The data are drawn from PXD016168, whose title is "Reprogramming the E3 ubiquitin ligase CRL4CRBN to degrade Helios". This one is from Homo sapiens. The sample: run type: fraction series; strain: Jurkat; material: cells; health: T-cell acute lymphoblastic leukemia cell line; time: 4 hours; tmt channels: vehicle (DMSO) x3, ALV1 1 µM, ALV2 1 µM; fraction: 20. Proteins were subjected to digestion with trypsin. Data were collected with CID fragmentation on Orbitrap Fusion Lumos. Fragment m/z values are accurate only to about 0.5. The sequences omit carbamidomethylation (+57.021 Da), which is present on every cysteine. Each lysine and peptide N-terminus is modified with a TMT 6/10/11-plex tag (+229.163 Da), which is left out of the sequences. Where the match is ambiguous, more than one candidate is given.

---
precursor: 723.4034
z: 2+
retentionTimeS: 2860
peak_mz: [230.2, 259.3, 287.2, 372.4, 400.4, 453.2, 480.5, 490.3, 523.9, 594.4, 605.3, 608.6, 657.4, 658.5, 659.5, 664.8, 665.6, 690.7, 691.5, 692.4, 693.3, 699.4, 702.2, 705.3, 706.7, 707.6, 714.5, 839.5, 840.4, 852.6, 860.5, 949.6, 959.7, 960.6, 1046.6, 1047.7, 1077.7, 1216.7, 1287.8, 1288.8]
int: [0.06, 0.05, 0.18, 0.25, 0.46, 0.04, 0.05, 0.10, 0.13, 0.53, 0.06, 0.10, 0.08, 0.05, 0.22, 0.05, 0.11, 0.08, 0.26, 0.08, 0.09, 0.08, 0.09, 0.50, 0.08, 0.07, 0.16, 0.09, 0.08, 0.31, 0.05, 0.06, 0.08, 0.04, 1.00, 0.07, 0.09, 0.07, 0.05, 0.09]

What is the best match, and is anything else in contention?
GIPPEEPGAPPR (confidence 0.99)

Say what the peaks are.
y6 at 594.4; y10 at 1046.6; y10^2+ at 523.9; b1 at 287.2; b2 at 400.4; b9 at 1077.7; a1 at 259.3; a2 at 372.4; b5-H2O or y7-H2O at 705.3; y8 or b6 at 852.6; p-H2O^2+ at 714.5; y10 13C at 1047.7

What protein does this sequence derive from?
Protein PRRC2A (PRRC2A, P48634), residues 936 to 947.

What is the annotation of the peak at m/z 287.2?
That peak, m/z 287.2, is b1: the first residue (G), charge 1+.

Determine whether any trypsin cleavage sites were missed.
No site was missed.